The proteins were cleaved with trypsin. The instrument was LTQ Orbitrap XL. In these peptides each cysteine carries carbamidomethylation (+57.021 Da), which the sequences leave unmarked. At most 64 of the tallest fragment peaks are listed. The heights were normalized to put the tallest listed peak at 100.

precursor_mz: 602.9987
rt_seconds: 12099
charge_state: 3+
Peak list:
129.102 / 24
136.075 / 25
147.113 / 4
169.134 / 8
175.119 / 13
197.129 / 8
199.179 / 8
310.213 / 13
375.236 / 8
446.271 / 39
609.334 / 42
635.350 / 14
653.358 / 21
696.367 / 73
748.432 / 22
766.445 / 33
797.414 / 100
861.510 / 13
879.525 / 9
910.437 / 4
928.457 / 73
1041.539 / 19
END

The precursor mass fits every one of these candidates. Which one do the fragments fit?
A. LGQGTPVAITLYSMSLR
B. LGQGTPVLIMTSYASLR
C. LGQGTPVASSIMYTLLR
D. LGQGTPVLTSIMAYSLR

B fits best. Ion types: b and y; matched: 3 for A, 11 for B, 2 for C and 6 for D.

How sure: 0.99
Fragment ions: 136.075 = Imm-Y, 169.134 = internal PV-CO, 175.119 = y(1), 197.129 = internal PV, 310.213 = internal PVL, 375.236 = y(3), 446.271 = y(4), 609.334 = y(5), 635.350 = b(7)-H2O, 653.358 = b(7), 696.367 = y(6), 748.432 = b(8)-H2O, 766.445 = b(8), 797.414 = y(7), 861.510 = b(9)-H2O, 879.525 = b(9), 910.437 = y(8)-H2O, 928.457 = y(8), 1041.539 = y(9)